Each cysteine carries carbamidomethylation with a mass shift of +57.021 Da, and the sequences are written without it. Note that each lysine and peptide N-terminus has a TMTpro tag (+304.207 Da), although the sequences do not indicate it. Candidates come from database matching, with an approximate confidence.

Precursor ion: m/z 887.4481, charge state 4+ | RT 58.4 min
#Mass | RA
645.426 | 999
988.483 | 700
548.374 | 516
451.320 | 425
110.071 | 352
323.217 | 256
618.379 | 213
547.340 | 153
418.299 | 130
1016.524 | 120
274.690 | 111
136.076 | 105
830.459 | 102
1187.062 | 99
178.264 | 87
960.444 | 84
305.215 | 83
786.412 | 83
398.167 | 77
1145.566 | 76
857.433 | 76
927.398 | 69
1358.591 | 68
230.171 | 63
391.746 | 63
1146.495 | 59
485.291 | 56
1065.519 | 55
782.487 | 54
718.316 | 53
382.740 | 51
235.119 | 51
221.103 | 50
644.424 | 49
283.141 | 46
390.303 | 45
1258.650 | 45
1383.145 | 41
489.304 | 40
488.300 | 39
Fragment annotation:
451.320,y1+
548.374,y2+
274.690,y2++
645.426,y3+
323.217,y3++
782.487,y4+
391.746,y4++
786.412,y11++
418.299,b1+
547.340,b2+
618.379,b3+
830.459,b5+
1016.524,b7+
1145.566,b8+
1258.650,b9+
857.433,b13++
988.483,b15++
1065.519,b17++
1187.062,b19++
1383.145,b22++
390.303,a1+
235.119,internal HP
283.141,internal PGQ
398.167,internal DPGQ
718.316,internal PRSDFD
110.071,immonium H
136.076,immonium Y
305.215,tag ion
Candidate: LEAPDADELPRSDFDPGQDTYQHPPK (0.99)
Calculated mass: 3545.7560 Da | Bond coverage: 15 of 25 | Source protein: Aconitate hydratase, mitochondrial (Aco2, Q99KI0) | Location: 524-549 | Taxon: Mus musculus

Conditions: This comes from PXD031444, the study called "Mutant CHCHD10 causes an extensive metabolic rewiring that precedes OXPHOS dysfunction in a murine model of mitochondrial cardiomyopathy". The sample under study is from Mus musculus. Experimental condition: material: heart. The protease used was trypsin. Spectra from Orbitrap Fusion Lumos, fragmentation method HCD.